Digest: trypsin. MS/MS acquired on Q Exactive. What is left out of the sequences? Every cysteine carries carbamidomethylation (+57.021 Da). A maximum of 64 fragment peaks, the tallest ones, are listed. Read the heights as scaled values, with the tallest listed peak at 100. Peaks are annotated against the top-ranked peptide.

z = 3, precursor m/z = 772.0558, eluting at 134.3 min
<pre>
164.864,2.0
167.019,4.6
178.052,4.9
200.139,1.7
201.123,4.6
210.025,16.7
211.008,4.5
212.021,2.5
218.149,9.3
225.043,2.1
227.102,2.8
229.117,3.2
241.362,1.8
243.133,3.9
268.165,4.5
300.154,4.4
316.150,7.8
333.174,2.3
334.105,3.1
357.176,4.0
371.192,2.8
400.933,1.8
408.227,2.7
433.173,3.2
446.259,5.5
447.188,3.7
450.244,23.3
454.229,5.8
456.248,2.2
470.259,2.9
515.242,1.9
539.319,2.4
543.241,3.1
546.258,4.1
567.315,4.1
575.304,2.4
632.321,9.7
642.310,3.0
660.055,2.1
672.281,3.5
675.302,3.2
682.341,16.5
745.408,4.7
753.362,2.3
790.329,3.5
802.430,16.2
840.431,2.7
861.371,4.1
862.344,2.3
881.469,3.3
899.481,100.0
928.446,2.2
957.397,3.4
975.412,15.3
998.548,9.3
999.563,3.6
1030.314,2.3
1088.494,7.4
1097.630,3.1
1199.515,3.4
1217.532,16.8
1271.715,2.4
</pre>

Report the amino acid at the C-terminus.
K, that is, lysine.

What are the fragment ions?
899.481: y9
450.244: y9^2
1217.532: b12
802.430: y8
975.412: b10
632.321: y6
998.548: y10
218.149: y2
316.150: b3
1088.494: b11
454.229: internal PGLGE
446.259: y4
745.408: y7
201.123: b2
268.165: internal PGL
300.154: internal GLE
546.258: b5
567.315: internal PGLGEL
861.371: b8
357.176: internal GGLE
243.133: internal LE
447.188: b4
790.329: b7
1199.515: b12-H2O
957.397: b10-H2O
881.469: y9-H2O
229.117: internal VE
675.302: b6
433.173: internal SDMV
334.105: internal SDM
1097.630: y11
575.304: y5
333.174: y3
200.139: y2-H2O

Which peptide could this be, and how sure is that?
ISDMVEDAGGLEVVPGLGELDAK, firm, 99%